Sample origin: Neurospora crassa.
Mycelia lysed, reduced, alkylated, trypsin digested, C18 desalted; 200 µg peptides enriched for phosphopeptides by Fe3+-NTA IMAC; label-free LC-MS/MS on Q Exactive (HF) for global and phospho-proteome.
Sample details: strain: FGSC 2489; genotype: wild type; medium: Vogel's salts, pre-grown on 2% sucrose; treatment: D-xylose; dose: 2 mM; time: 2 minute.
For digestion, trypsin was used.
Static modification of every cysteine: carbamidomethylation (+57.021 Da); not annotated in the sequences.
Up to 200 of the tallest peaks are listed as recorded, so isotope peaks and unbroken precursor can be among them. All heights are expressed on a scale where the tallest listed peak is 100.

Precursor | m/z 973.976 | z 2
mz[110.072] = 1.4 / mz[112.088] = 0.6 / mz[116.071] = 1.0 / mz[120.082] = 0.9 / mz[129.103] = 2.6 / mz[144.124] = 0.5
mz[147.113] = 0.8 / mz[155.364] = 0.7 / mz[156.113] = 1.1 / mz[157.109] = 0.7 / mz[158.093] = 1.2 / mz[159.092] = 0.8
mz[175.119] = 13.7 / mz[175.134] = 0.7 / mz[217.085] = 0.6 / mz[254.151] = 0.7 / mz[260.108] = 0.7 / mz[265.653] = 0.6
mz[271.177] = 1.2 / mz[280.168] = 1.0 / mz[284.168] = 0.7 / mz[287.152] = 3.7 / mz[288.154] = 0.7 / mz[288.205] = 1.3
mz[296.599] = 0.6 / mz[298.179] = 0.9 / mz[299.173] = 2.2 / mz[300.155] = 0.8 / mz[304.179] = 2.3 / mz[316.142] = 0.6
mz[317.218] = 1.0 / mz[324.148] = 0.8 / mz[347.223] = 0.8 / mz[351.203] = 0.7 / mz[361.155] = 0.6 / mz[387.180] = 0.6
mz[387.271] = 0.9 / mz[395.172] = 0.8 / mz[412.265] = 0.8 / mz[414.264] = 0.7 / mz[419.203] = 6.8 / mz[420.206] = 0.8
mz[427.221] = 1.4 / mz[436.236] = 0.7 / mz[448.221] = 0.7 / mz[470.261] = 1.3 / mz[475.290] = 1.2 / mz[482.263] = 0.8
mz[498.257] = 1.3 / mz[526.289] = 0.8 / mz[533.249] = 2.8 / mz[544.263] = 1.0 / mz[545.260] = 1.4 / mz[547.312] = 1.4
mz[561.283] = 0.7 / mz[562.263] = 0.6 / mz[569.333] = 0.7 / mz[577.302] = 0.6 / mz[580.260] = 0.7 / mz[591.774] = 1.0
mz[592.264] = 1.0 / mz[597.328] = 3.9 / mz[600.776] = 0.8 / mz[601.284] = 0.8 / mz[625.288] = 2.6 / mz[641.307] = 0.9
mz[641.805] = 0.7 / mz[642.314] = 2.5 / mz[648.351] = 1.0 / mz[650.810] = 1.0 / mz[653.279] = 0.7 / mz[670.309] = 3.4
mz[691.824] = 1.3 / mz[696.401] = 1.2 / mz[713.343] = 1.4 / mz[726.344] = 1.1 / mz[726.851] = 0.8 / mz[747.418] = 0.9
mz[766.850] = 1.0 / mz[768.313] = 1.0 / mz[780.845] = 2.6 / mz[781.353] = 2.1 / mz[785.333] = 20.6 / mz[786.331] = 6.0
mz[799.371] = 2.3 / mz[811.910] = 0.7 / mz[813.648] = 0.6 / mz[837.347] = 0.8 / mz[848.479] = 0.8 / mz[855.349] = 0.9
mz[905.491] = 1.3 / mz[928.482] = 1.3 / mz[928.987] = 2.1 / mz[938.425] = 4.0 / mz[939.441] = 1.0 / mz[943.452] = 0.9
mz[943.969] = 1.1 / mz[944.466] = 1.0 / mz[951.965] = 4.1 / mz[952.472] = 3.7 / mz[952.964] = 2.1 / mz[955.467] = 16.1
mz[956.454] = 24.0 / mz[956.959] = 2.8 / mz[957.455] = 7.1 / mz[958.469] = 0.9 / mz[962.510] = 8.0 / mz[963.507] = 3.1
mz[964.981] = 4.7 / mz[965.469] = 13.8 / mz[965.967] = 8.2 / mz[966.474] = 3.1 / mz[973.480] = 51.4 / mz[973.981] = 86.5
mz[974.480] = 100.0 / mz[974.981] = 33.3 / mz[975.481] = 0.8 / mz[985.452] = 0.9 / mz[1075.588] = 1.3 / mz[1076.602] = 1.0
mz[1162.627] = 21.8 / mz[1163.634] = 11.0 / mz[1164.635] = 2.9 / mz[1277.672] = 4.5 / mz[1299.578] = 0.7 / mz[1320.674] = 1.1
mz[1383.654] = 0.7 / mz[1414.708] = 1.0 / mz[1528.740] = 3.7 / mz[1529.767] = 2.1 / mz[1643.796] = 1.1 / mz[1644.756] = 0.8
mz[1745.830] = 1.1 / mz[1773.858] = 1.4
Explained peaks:
| m/z | ion |
|---|---|
| 110.072 | H immonium |
| 112.088 | R-NH3 immonium |
| 120.082 | F immonium |
| 157.109 | y1-H2O |
| 158.093 | y1-NH3 |
| 175.119 | y1 |
| 260.108 | internal CV |
| 271.177 | y2-NH3 |
| 287.152 | b2-NH3 |
| 288.154 | b2-NH3 isotope |
| 288.205 | y2 |
| 304.179 | b2 |
| 361.155 | internal VTC |
| 387.271 | y3 |
| 419.203 | b3 |
| 420.206 | b3 isotope |
| 533.249 | b4 |
| 547.312 | y4 |
| 591.774 | b11-H2O^2+ |
| 592.264 | b11-NH3^2+ |
| 600.776 | b11^2+ |
| 641.307 | b12-H2O^2+ |
| 641.805 | b12-H2O^2+ isotope |
| 642.314 | a5 |
| 648.351 | y5 |
| 653.279 | b5-NH3 |
| 670.309 | b5 |
| 691.824 | b13-H2O^2+ |
| 747.418 | y6 |
| 768.313 | b6-NH3 |
| 780.845 | b14^2+ |
| 781.353 | b14^2+ isotope |
| 785.333 | b6 |
| 786.331 | b6 isotope |
| 848.479 | y7 |
| 855.349 | b7-NH3 |
| 905.491 | y8 |
| 957.455 | a8 |
| 962.510 | y9 |
| 963.507 | y9 isotope |
| 964.981 | p-H2O^2+ |
| 965.469 | p-NH3^2+ |
| 965.967 | p-NH3^2+ isotope |
| 966.474 | p-NH3^2+ 2nd isotope |
| 973.981 | p^2+ |
| 974.480 | p^2+ isotope |
| 974.981 | p^2+ 2nd isotope |
| 975.481 | p^2+ 3rd isotope |
| 985.452 | b8 |
| 1075.588 | y10 |
| 1162.627 | y11 |
| 1163.634 | y11 isotope |
| 1164.635 | y11 2nd isotope |
| 1277.672 | y12 |
| 1383.654 | b13-NH3 |
| 1414.708 | y13 |
| 1528.740 | y14 |
| 1643.796 | y15 |
Possible sequences: {"FRDNHDSIGGTVTCVIR": "near certain, 99%"}
Modifications: only the fixed ones
Formula: C81H131N27O27S
Monoisotopic mass: 1945.9428 Da
Explained intensity: 69%
Backbone bonds with an ion: 15 of 16
Measured neutral mass: 1945.937 Da